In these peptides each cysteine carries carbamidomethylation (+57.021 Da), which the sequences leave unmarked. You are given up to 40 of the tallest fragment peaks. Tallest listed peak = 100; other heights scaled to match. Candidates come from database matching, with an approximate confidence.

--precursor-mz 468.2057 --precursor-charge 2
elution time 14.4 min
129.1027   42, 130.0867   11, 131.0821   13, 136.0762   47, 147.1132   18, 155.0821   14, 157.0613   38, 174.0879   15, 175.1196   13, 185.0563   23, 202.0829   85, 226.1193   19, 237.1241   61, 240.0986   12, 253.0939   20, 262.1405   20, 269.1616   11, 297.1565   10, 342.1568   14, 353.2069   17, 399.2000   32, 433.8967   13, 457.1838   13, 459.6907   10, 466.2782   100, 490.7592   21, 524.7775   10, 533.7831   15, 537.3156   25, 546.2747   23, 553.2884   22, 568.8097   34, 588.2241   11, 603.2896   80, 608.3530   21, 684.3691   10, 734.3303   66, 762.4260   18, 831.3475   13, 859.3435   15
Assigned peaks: y1 = 147.1132, y2 = 262.1405, y3 = 399.2000, y5 = 603.2896, y6 = 734.3303, b2 = 202.0829, y1-18 = 129.1027, y1-17 = 130.0867, y7-17 = 831.3475, b2-17 = 185.0563, a2 = 174.0879, precursor-17^2+ = 459.6907, internal GFH = 342.1568, internal GFHD = 457.1838
Proposed peptides: {"SNMGFHDK": "99%"}
Chemical formula: C39H58N12O13S
Bond coverage: 5 of 7
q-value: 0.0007
Protein: Zinc finger CCCH domain-containing protein 7A (ZC3H7A, Q8IWR0)
Protein positions: 100-107
Species: Homo sapiens
Termini: one end was not made by the enzyme

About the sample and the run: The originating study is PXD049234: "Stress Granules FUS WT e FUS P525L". The sample was obtained from Homo sapiens. Sample details: material: stress granule immunoprecipitate; genotype: FUS P525L; treatment: anti-GFP pull-down (GFP-G3BP1); stress: sodium arsenite 0.5 mM. The digest was prepared with trypsin. Acquisition details: instrument Orbitrap Exploris 480, fragmentation HCD.